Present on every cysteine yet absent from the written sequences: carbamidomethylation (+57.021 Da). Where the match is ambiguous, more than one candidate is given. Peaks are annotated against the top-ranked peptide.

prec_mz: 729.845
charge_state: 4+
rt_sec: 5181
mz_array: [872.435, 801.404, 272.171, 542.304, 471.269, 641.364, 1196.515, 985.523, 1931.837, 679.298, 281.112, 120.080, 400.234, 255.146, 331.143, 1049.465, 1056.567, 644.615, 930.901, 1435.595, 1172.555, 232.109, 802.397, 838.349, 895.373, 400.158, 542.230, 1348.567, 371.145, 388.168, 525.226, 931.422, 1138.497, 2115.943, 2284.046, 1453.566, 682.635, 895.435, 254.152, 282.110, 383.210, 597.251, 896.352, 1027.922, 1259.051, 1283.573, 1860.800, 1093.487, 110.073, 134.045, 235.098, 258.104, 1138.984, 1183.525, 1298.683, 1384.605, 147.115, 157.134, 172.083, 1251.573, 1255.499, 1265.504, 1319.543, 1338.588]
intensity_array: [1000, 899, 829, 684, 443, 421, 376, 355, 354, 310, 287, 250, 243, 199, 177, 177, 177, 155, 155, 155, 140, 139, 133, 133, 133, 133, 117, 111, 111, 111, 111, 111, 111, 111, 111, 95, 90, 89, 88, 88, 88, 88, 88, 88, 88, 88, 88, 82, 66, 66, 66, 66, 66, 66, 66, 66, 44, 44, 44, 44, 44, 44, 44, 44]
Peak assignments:
* 272.171 = y2+
* 400.234 = y3+
* 471.269 = y4+
* 542.304 = y5+
* 641.364 = y6+
* 801.404 = y7+
* 872.435 = y8+
* 985.523 = y9+
* 1056.567 = y10+
* 1298.683 = y14+
* 400.158 = b3+
* 542.230 = b5+
* 679.298 = b6+
* 525.226 = b10++
* 1196.515 = b11+
* 1384.605 = b13+
* 838.349 = b16++
* 895.373 = b18++
* 597.251 = b18+++
* 1860.800 = b19+
* 930.901 = b19++
* 1931.837 = b20+
* 644.615 = b20+++
* 2115.943 = b22+
* 1138.497 = b23++
* 1259.051 = b26++
* 255.146 = y2-NH3+
* 383.210 = y3-NH3+
* 331.143 = b6-H2O++
* 1049.465 = b22-H2O++
* 110.073 = immonium H
* 120.080 = immonium F
Leading candidate: DFHAAHPSDAFSTSFGGGAALACVAAQPR [very high]
Modified residues: only the fixed ones | Explained intensity: 75% | Bond coverage: 18 of 28 | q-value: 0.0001

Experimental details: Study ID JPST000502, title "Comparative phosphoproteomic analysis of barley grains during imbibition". Sample conditions: organism: Hordeum vulgare; strain: Golden Promise; material: embryo; extract: phosphopeptide enrichment (HAMMOC, titania). Proteolysis was carried out with trypsin. The mass spectrometer was TripleTOF 5600.